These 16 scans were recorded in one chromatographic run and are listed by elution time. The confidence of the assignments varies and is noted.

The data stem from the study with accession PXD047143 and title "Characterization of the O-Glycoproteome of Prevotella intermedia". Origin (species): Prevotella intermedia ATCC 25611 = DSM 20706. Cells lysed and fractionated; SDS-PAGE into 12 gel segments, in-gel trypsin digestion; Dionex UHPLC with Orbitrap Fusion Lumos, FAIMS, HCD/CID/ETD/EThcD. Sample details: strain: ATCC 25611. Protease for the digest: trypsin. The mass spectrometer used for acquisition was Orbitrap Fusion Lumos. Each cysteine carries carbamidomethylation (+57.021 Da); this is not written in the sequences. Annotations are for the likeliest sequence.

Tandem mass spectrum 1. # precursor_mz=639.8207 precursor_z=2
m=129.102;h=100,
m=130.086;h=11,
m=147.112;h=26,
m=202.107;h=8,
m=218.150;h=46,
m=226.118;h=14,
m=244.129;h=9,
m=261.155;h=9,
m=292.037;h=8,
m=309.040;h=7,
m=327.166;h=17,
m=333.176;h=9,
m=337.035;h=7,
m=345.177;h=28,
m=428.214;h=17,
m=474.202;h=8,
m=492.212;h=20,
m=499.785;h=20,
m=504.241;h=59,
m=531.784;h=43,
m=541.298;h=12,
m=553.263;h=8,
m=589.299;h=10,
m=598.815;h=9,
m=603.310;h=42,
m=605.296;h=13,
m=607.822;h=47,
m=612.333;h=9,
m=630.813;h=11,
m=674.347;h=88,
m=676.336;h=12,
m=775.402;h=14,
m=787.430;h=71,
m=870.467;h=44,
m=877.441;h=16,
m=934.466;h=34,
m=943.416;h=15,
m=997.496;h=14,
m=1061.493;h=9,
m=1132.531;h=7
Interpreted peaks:
| m/z | ion |
|---|---|
| 147.112 | y1 +K |
| 218.150 | y2 +A |
| 333.176 | y3 +D |
| 504.241 | y5 +GN |
| 603.310 | y6 +V |
| 674.347 | y7 +A |
| 787.430 | y8 +I |
| 934.466 | y9 +M[Oxidation] |
| 531.784 | y10^2 +K |
| 589.299 | y11^2 +D |
| 345.177 | b3 +TDK |
| 492.212 | b4 +M[Oxidation] |
| 605.296 | b5 +I |
| 676.336 | b6 +A |
| 775.402 | b7 +V |
| 1061.493 | b10 +GND |
| 1132.531 | b11 +A |
| 129.102 | y1-H2O |
| 130.086 | y1-NH3 |
| 870.467 | y9-CH4SO |
| 499.785 | y10-CH4SO^2 |
| 327.166 | b3-H2O |
| 428.214 | b4-CH4SO |
| 474.202 | b4-H2O |
| 541.298 | b5-CH4SO |
| 612.333 | b6-CH4SO |
| 997.496 | b10-CH4SO |
| 607.822 | p-CH4SO^2 |
| 630.813 | p-H2O^2 |
| 244.129 | internal-DK |
Candidate sequences:
  TDKM[Oxidation]IAVGNDAK: confident, 99%
Explained intensity: 89% | Protein: Cell shape-determining protein MreB (mreB, A0A0S3ULS5) | Taxon: Prevotella intermedia

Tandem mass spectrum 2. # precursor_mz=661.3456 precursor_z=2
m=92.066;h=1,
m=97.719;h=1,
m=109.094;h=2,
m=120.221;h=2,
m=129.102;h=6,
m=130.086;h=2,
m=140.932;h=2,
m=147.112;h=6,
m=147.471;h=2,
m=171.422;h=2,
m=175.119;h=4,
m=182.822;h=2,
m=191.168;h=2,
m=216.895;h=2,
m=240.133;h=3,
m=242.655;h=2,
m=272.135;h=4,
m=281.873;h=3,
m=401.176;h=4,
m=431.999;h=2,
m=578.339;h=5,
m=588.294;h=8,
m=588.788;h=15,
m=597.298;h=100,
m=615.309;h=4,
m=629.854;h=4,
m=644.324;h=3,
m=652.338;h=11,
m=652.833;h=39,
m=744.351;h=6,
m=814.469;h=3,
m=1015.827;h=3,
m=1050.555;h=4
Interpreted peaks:
| m/z | ion |
|---|---|
| 147.112 | y1 +K |
| 578.339 | y4 +QFR |
| 1050.555 | y8 |
| 272.135 | b2 +RD |
| 401.176 | b3 +E |
| 615.309 | b5 +TI |
| 744.351 | b6 +E |
| 588.294 | b9^2 +QFR |
| 129.102 | y1-H2O |
| 130.086 | y1-NH3 |
| 597.298 | b5-H2O |
| 652.338 | p-H2O^2 |
| 652.833 | p-NH3^2 |
Candidate sequences:
  RDETIEQFRK: confident, 99%
Explained intensity: 77%

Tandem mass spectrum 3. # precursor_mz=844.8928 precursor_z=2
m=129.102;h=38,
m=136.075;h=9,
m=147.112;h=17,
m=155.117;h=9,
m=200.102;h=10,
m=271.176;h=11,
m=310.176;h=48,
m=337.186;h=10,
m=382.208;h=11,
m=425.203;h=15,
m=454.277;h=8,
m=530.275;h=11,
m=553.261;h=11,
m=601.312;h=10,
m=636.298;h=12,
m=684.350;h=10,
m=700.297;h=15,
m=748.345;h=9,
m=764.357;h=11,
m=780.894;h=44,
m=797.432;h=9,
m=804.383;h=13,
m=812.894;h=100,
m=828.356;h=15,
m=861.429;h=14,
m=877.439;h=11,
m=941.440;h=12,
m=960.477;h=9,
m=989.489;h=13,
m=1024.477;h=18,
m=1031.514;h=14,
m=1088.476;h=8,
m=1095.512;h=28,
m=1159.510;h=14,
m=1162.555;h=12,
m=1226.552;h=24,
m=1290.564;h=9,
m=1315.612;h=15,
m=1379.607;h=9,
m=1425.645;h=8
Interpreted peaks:
| m/z | ion |
|---|---|
| 147.112 | y1 +K |
| 310.176 | y2 +Y |
| 425.203 | y3 +D |
| 553.261 | y4 +Q |
| 700.297 | y5 +M[Oxidation] |
| 828.356 | y6 +Q |
| 941.440 | y7 +I |
| 1088.476 | y8 +M[Oxidation] |
| 1159.510 | y9 +A |
| 271.176 | b3 +KAA |
| 530.275 | b5 +QM |
| 601.312 | b6 +A |
| 748.345 | b7 +M[Oxidation] |
| 861.429 | b8 +I |
| 989.489 | b9 +Q |
| 1379.607 | b12 +M[Oxidation]QD |
| 129.102 | y1-H2O |
| 636.298 | y5-CH4SO |
| 764.357 | y6-CH4SO |
| 877.439 | y7-CH4SO |
| 1024.477 | y8-CH4SO |
| 1095.512 | y9-CH4SO |
| 1226.552 | y10-CH4SO |
| 1425.645 | y12-CH4SO |
| 382.208 | b4-NH3 |
| 684.350 | b7-CH4SO |
| 797.432 | b8-CH4SO |
| 1315.612 | b12-CH4SO |
| 812.894 | p-CH4SO^2 |
| 136.075 | imm. Y |
Candidate sequences:
  KAAQMAM[Oxidation]IQM[Oxidation]QDYK: confident, 99%
Explained intensity: 80%

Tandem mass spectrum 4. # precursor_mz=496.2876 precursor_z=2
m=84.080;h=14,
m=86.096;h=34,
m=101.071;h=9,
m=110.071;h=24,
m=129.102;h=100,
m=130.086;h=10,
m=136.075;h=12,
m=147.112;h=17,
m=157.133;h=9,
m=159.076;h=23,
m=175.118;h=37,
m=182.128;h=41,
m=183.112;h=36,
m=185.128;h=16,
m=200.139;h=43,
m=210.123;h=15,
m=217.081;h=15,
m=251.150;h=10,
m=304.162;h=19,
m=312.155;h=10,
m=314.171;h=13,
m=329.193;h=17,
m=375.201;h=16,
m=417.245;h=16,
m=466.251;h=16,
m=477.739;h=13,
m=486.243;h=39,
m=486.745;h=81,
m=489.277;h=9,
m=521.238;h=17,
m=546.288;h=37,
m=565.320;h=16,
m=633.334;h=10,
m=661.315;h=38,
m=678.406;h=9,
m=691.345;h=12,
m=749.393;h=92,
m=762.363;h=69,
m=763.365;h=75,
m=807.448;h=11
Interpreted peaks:
| m/z | ion |
|---|---|
| 175.118 | y1 +R |
| 329.193 | y3 +PG |
| 466.251 | y4 +H |
| 565.320 | y5 +V |
| 678.406 | y6 +I |
| 807.448 | y7 +E |
| 185.128 | b2 +LA |
| 314.171 | b3 +E |
| 157.133 | a2 |
| 86.096 | imm. L/I |
| 110.071 | imm. H |
Candidate sequences:
  LAEIVHPGR: confident, 99%
Explained intensity: 18% | Protein: Ribosome-binding ATPase YchF (ychF, A0A0H5BJ51) | Taxon: Prevotella intermedia
Probably co-isolated: QVTDEIER (2+, m/z 495.25): y2 304.162, y3 417.245, y4 546.288, y5 661.315, y6 762.363

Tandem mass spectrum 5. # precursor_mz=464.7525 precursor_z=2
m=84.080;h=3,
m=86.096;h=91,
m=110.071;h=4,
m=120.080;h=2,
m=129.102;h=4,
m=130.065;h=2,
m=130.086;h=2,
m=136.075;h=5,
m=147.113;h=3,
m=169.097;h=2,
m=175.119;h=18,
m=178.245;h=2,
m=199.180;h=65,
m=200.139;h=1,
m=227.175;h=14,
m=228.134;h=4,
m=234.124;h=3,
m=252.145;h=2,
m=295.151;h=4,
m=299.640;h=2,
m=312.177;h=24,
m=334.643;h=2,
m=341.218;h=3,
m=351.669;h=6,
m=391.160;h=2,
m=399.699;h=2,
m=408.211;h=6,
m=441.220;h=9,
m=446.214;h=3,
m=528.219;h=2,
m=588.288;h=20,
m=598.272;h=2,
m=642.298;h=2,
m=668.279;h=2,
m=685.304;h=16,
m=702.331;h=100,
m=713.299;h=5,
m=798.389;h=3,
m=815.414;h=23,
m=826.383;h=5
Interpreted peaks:
| m/z | ion |
|---|---|
| 175.119 | y1 +R |
| 312.177 | y2 +H |
| 441.220 | y3 +E |
| 588.288 | y4 +F |
| 702.331 | y5 +N |
| 351.669 | y5^2 |
| 815.414 | y6 +I |
| 408.211 | y6^2 |
| 227.175 | b2 +II |
| 341.218 | b3 +N |
| 295.151 | y2-NH3 |
| 685.304 | y5-NH3 |
| 798.389 | y6-NH3 |
| 399.699 | y6-NH3^2 |
| 199.180 | a2 |
| 200.139 | internal-IN-CO |
| 228.134 | internal-IN |
| 391.160 | internal-NFE |
| 528.219 | internal-NFEH |
| 86.096 | imm. L/I |
| 110.071 | imm. H |
| 120.080 | imm. F |
Candidate sequences:
  IINFEHR: confident, 99%
Explained intensity: 89% | Protein: GNAT family N-acetyltransferase (CTM58_02930, A0A2M8TT71) | Taxon: Prevotella intermedia

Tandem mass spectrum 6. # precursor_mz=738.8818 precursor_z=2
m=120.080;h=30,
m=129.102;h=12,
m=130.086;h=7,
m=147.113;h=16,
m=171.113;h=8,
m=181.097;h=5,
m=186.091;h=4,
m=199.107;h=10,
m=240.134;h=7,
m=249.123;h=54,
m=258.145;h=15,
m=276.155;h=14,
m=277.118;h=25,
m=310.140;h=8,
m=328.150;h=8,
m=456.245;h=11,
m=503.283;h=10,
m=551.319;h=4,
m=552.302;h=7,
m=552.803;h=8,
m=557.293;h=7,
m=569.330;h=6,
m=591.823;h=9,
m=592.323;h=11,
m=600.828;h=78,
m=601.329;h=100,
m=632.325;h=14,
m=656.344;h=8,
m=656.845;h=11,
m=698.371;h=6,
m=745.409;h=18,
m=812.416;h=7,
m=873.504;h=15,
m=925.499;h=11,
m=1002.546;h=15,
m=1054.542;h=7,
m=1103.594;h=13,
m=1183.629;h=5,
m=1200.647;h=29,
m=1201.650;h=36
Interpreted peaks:
| m/z | ion |
|---|---|
| 147.113 | y1 +K |
| 276.155 | y2 +E |
| 503.283 | y4 +NI |
| 632.325 | y5 +E |
| 745.409 | y6 +I |
| 873.504 | y7 +K |
| 1002.546 | y8 +E |
| 1103.594 | y9 +T |
| 552.302 | y9^2 |
| 1200.647 | y10 +P |
| 600.828 | y10^2 |
| 277.118 | b2 +FE |
| 129.102 | y1-H2O |
| 130.086 | y1-NH3 |
| 258.145 | y2-H2O |
| 1183.629 | y10-NH3 |
| 591.823 | y10-H2O^2 |
| 656.344 | y11-H2O^2 |
| 249.123 | a2 |
| 171.113 | internal-PT-CO |
| 181.097 | internal-PT-H2O |
| 199.107 | internal-PT |
| 310.140 | internal-EPT-H2O |
| 328.150 | internal-EPT |
| 456.245 | internal-PTEK |
| 569.330 | internal-PTEKI |
| 698.371 | internal-PTEKIE |
| 120.080 | imm. F |
| 552.803 | y9^2 M+1 |
| 592.323 | y10-H2O^2 M+1 |
| 601.329 | y10^2 M+1 |
| 656.845 | y11-H2O^2 M+1 |
| 1201.650 | y10 M+1 |
Candidate sequences:
  FEPTEKIENIEK: confident, 99%
Explained intensity: 93%

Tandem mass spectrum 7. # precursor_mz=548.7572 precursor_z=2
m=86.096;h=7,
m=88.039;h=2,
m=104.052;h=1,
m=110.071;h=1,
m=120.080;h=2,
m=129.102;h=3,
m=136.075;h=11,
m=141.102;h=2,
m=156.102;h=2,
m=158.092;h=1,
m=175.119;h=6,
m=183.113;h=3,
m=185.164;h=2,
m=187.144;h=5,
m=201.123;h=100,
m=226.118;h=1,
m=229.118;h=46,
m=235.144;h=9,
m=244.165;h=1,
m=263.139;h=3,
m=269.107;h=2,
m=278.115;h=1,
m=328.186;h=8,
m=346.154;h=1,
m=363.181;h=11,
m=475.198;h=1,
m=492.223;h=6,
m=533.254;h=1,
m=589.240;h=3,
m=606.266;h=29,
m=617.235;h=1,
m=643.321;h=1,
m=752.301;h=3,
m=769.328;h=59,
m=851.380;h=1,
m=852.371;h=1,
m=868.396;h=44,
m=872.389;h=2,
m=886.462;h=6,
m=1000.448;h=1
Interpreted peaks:
| m/z | ion |
|---|---|
| 175.119 | y1 +R |
| 363.181 | y3 +GM |
| 492.223 | y4 +E |
| 606.266 | y5 +N |
| 769.328 | y6 +Y |
| 868.396 | y7 +V |
| 229.118 | b2 +DI |
| 328.186 | b3 +V |
| 158.092 | y1-NH3 |
| 346.154 | y3-NH3 |
| 475.198 | y4-NH3 |
| 589.240 | y5-NH3 |
| 752.301 | y6-NH3 |
| 88.039 | a1 |
| 201.123 | a2 |
| 235.144 | internal-VY-CO |
| 263.139 | internal-VY |
| 278.115 | internal-YN |
| 86.096 | imm. L/I |
| 104.052 | imm. M |
| 136.075 | imm. Y |
Candidate sequences:
  DIVYNEGMR: confident, 99%
Explained intensity: 90%

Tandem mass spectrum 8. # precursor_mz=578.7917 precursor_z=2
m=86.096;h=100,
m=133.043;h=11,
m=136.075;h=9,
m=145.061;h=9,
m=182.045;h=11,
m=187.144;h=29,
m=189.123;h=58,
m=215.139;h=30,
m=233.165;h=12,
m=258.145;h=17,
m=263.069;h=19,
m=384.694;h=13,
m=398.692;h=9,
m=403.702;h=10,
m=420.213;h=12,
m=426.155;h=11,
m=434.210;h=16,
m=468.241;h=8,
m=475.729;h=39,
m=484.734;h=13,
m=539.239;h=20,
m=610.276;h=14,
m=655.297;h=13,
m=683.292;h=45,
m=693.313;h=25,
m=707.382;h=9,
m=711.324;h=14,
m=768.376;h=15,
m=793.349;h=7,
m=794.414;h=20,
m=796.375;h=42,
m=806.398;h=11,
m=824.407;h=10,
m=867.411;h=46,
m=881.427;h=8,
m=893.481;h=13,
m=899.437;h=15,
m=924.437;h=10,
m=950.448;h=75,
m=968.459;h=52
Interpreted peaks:
| m/z | ion |
|---|---|
| 189.123 | y2 +LG |
| 899.437 | y8 |
| 145.061 | b2 +SG |
| 258.145 | b3 +L |
| 683.292 | b6 +CQH |
| 796.375 | b7 +I |
| 398.692 | b7^2 |
| 867.411 | b8 +A |
| 434.210 | b8^2 |
| 968.459 | b9 +T |
| 484.734 | b9^2 |
| 881.427 | y8-H2O |
| 950.448 | b9-H2O |
| 475.729 | b9-H2O^2 |
| 655.297 | a6 |
| 768.376 | a7 |
| 187.144 | internal-TL-CO |
| 215.139 | internal-TL |
| 426.155 | internal-CQH |
| 539.239 | internal-LCQH |
| 86.096 | imm. L/I |
| 133.043 | imm. C(cam) |
Candidate sequences:
  SGLCQHIATLG: confident, 99%
Explained intensity: 75% | Protein: Small ribosomal subunit protein bS20 (rpsT, A0A0H5AZB0) | Taxon: Prevotella intermedia

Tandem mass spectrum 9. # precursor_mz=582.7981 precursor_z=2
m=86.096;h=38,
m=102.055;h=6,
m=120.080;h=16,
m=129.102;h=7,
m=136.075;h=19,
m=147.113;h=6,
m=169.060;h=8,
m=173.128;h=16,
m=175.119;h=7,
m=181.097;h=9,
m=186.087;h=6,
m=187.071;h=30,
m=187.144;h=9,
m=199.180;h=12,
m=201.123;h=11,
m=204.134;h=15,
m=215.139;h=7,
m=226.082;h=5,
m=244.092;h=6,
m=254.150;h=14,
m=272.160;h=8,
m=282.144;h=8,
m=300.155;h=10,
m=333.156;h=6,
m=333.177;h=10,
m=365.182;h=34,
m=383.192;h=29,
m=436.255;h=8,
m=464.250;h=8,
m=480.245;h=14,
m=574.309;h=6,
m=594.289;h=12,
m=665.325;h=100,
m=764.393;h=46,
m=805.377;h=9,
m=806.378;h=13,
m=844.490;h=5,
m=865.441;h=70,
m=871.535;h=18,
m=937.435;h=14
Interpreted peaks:
| m/z | ion |
|---|---|
| 147.113 | y1 +K |
| 204.134 | y2 +G |
| 333.177 | y3 +E |
| 480.245 | y4 +F |
| 594.289 | y5 +N |
| 665.325 | y6 +A |
| 764.393 | y7 +V |
| 865.441 | y8 +T |
| 187.071 | b2 +EG |
| 300.155 | b3 +I |
| 129.102 | y1-H2O |
| 169.060 | b2-H2O |
| 282.144 | b3-H2O |
| 383.192 | b4-H2O |
| 102.055 | a1 |
| 272.160 | a3 |
| 173.128 | internal-TV-CO |
| 186.087 | internal-AN |
| 187.144 | internal-IT-CO |
| 201.123 | internal-TV |
| 215.139 | internal-IT |
| 333.156 | internal-ANF |
| 86.096 | imm. L/I |
| 120.080 | imm. F |
Candidate sequences:
  EGITVANFEGK: confident, 99%
Explained intensity: 72%

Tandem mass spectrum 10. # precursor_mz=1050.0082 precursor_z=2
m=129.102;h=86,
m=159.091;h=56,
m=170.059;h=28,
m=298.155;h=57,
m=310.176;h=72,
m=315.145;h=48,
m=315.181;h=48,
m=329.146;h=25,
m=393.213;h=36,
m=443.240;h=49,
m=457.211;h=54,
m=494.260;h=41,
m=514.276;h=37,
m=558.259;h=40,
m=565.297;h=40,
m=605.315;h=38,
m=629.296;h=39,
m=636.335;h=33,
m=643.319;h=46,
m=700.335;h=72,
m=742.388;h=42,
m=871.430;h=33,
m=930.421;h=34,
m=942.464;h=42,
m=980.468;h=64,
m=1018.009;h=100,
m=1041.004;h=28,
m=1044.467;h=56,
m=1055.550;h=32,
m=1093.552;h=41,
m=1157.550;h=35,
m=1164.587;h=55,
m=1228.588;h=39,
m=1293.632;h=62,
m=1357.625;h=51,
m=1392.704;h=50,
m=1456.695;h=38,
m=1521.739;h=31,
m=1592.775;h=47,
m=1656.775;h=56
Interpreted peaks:
| m/z | ion |
|---|---|
| 310.176 | y2 +YK |
| 457.211 | y3 +M[Oxidation] |
| 558.259 | y4 +T |
| 629.296 | y5 +A |
| 700.335 | y6 +A |
| 930.421 | y8 +TE |
| 1044.467 | y9 +N |
| 1157.550 | y10 +L |
| 1228.588 | y11 +A |
| 1357.625 | y12 +E |
| 1456.695 | y13 +V |
| 1656.775 | y15 +AE |
| 315.181 | b2 +KW |
| 443.240 | b3 +Q |
| 514.276 | b4 +A |
| 643.319 | b5 +E |
| 742.388 | b6 +V |
| 871.430 | b7 +E |
| 942.464 | b8 +A |
| 1055.550 | b9 +L |
| 129.102 | y1-H2O |
| 393.213 | y3-CH4SO |
| 494.260 | y4-CH4SO |
| 565.297 | y5-CH4SO |
| 636.335 | y6-CH4SO |
| 980.468 | y9-CH4SO |
| 1093.552 | y10-CH4SO |
| 1164.587 | y11-CH4SO |
| 1293.632 | y12-CH4SO |
| 1392.704 | y13-CH4SO |
| 1521.739 | y14-CH4SO |
| 1592.775 | y15-CH4SO |
| 298.155 | b2-NH3 |
| 1018.009 | p-CH4SO^2 |
| 1041.004 | p-H2O^2 |
| 315.145 | internal-WQ |
| 329.146 | internal-QAE |
| 159.091 | imm. W |
Candidate sequences:
  KWQAEVEALNTEAATM[Oxidation]YK: confident, 99%
Explained intensity: 97%

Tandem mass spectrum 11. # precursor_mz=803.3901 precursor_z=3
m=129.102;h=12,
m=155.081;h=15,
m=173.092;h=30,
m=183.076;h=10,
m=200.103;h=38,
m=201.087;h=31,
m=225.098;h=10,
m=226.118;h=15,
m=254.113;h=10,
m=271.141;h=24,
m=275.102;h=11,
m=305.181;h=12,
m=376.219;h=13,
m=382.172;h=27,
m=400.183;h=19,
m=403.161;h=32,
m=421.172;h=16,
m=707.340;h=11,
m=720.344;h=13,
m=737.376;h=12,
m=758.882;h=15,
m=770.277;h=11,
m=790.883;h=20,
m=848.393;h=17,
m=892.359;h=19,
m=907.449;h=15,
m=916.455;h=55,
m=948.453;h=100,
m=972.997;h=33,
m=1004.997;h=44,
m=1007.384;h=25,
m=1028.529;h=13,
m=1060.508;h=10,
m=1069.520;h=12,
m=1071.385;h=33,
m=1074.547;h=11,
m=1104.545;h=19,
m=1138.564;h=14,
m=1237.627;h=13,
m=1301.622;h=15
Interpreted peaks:
| m/z | ion |
|---|---|
| 305.181 | y3 +TGK |
| 376.219 | y4 +A |
| 1138.564 | y10 |
| 1301.622 | y11 +Y |
| 790.883 | y14^2 +AAH |
| 848.393 | y15^2 +D |
| 948.453 | y17^2 +SL |
| 1004.997 | y18^2 +I |
| 1104.545 | y20^2 +AQ |
| 201.087 | b2 +EA |
| 400.183 | b4 +AQ |
| 129.102 | y1-H2O |
| 1237.627 | y11-CH4SO |
| 758.882 | y14-CH4SO^2 |
| 916.455 | y17-CH4SO^2 |
| 972.997 | y18-CH4SO^2 |
| 1060.508 | y19-NH3^2 |
| 183.076 | b2-H2O |
| 254.113 | b3-H2O |
| 382.172 | b4-H2O |
| 173.092 | a2 |
| 200.103 | internal-AQ |
| 271.141 | internal-AAQ |
Candidate sequences:
  EAAQISLDAAHYLCDKM[Oxidation]VATGK: fairly confident, 90%
Explained intensity: 68% | Protein: Probable glycine dehydrogenase (decarboxylating) subunit 1 (gcvPA, A0A2G9IEW3) | Taxon: Prevotella intermedia

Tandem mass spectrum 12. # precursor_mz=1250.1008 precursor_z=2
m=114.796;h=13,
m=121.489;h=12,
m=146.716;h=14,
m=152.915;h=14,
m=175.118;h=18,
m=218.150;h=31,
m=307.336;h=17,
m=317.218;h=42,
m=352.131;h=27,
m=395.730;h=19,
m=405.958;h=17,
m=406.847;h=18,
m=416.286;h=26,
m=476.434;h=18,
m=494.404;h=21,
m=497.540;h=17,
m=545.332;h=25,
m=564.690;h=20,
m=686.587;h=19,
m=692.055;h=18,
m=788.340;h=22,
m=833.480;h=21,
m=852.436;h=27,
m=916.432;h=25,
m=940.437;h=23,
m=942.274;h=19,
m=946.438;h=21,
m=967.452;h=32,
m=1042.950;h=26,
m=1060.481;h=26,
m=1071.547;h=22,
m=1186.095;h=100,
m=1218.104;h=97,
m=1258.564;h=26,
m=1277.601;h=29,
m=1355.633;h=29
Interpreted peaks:
| m/z | ion |
|---|---|
| 218.150 | y2 +AK |
| 317.218 | y3 +V |
| 416.286 | y4 +V |
| 545.332 | y5 +E |
| 1355.633 | y12 |
| 352.131 | b3 +FM[Oxidation]G |
| 788.340 | b7 |
| 916.432 | b8 +K |
| 852.436 | b8-CH4SO |
| 1218.104 | p-CH4SO^2 |
Candidate sequences:
  FM[Oxidation]GLAHDKDINYGM[Oxidation]LTDEVVAK: fairly confident, 90%
Explained intensity: 37%

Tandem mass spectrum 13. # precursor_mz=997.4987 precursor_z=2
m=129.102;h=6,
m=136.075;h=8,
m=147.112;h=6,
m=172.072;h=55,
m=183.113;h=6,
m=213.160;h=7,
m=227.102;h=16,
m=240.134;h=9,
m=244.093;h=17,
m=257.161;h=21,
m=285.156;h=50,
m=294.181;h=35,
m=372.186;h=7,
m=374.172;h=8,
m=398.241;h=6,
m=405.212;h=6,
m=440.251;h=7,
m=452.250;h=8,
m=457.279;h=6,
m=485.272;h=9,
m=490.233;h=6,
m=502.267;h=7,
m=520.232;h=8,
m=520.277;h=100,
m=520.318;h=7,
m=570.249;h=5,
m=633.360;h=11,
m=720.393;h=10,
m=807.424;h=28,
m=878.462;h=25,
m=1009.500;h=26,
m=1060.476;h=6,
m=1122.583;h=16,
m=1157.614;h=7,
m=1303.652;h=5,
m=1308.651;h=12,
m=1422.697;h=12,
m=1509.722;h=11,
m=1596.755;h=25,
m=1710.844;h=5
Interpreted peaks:
| m/z | ion |
|---|---|
| 147.112 | y1 +K |
| 294.181 | y2 +F |
| 520.277 | y4 +PE |
| 633.360 | y5 +L |
| 720.393 | y6 +S |
| 807.424 | y7 +S |
| 878.462 | y8 +A |
| 1009.500 | y9 +M |
| 1122.583 | y10 +L |
| 1308.651 | y12 +GE |
| 1422.697 | y13 +N |
| 1509.722 | y14 +S |
| 1596.755 | y15 +S |
| 172.072 | b2 +GN |
| 285.156 | b3 +I |
| 398.241 | b4 +L |
| 485.272 | b5 +S |
| 129.102 | y1-H2O |
| 405.212 | y3-H2O |
| 502.267 | y4-H2O |
| 257.161 | a3 |
| 457.279 | a5 |
| 227.102 | internal-PE |
| 374.172 | internal-ELM |
Candidate sequences:
  GNILSSNGELMASSLPEFK: confident, 99%
Explained intensity: 81%

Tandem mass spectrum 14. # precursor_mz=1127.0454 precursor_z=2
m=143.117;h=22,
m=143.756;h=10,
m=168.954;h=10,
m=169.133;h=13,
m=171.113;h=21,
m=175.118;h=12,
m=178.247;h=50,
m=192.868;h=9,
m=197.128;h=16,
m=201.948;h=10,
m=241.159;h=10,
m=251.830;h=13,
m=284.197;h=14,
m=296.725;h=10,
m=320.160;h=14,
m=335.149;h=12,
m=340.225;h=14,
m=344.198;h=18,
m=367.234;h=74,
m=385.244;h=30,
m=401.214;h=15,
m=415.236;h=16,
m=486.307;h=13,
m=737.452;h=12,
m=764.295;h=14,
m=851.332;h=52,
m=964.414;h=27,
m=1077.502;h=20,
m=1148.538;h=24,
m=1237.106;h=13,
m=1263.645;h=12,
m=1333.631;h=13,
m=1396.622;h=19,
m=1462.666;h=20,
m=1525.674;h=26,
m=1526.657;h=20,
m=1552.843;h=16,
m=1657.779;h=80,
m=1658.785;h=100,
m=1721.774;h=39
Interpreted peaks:
| m/z | ion |
|---|---|
| 175.118 | y1 +R |
| 335.149 | y2 +C |
| 764.295 | y6 |
| 851.332 | y7 +S |
| 964.414 | y8 +L |
| 1077.502 | y9 +L |
| 1148.538 | y10 +A |
| 1396.622 | y12 +TM[Oxidation] |
| 1525.674 | y13 +E |
| 1721.774 | y15 +PV |
| 171.113 | b2 +AV |
| 284.197 | b3 +L |
| 385.244 | b4 +T |
| 1657.779 | y15-CH4SO |
| 367.234 | b4-H2O |
| 143.117 | a2 |
| 169.133 | internal-PV-CO |
| 197.128 | internal-PV |
| 344.198 | internal-FPV |
| 1658.785 | y15-CH4SO M+1 |
Candidate sequences:
  AVLTFPVETM[Oxidation]ALLSENGECR: confident, 99%
Explained intensity: 68%

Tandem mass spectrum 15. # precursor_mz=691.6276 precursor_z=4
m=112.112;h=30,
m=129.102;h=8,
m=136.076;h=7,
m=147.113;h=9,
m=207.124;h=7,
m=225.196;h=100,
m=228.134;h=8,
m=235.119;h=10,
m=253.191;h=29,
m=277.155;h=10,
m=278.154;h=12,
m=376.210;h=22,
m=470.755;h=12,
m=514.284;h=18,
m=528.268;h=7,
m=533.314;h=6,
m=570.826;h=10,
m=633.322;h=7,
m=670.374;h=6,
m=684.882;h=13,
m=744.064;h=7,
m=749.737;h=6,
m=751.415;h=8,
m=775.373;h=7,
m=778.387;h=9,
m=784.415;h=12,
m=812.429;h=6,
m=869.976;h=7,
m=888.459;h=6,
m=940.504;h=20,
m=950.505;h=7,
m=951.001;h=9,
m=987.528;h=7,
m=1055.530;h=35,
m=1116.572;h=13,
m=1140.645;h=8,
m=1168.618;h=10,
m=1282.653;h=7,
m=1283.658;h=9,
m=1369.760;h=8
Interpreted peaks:
| m/z | ion |
|---|---|
| 147.113 | y1 +K |
| 514.284 | y9^2 |
| 1140.645 | y10 +I |
| 570.826 | y10^2 |
| 684.882 | y12^2 +VE |
| 1282.653 | b12 |
| 812.429 | b15^2 +IVE |
| 950.505 | b9-H2O |
| 633.322 | b12-NH3^2 |
| 1283.658 | b12 M+1 |
Candidate sequences:
  NADQIVVLDEGKIVEIGTHEELTIK: tentative, 60%
  other: tentative, 40%

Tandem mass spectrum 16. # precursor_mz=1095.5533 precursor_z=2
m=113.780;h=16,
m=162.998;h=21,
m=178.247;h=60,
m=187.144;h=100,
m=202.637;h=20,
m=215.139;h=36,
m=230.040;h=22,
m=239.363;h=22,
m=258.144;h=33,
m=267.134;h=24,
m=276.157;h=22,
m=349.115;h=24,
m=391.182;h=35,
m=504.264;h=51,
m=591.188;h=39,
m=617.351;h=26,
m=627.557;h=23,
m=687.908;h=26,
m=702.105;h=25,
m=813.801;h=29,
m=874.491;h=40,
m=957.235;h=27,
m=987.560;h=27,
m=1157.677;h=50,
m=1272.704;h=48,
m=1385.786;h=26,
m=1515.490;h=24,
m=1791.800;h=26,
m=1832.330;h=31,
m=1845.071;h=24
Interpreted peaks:
| m/z | ion |
|---|---|
| 276.157 | y2 +EK |
| 391.182 | y3 +D |
| 504.264 | y4 +L |
| 617.351 | y5 +L |
| 874.491 | y7 +KE |
| 1157.677 | y10 +GLI |
| 1272.704 | y11 +D |
| 1385.786 | y12 +I |
| 215.139 | b2 +TI |
| 258.144 | y2-H2O |
| 187.144 | a2 |
Candidate sequences:
  TISGSDEDIDGLIKELLDEK: confident, 99%
Explained intensity: 48%